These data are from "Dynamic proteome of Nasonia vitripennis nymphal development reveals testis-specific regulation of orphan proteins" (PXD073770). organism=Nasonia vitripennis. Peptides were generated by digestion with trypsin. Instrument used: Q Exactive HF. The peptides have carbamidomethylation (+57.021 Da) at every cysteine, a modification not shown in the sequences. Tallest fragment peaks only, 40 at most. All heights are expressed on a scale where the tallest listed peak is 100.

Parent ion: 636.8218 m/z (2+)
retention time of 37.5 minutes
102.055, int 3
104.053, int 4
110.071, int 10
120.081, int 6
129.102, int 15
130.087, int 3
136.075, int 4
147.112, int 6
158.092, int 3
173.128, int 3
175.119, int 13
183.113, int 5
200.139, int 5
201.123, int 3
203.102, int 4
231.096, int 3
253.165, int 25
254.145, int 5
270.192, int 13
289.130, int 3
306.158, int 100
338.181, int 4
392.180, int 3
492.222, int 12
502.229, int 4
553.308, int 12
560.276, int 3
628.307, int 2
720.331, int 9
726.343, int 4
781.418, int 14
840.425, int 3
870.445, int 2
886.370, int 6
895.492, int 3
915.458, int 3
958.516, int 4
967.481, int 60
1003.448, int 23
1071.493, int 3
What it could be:
1) IRPADIDADMR (firm, 99%)
Modifications: none; Formula: C52H89N17O18S; Share of listed intensity explained: 73%; Backbone bonds with an ion: 5 of 10; Precursor neutral mass: 1271.629 Da
Peak identities: 104.053 (imm(M)), 158.092 (y1-NH3), 175.119 (y1), 253.165 (b2-NH3), 270.192 (b2), 289.130 (y2-NH3), 306.158 (y2), 492.222 (y4), 502.229 (y9++), 553.308 (b5), 628.307 (p-NH3++), 720.331 (y6), 781.418 (b7), 967.481 (b9), 1003.448 (y9)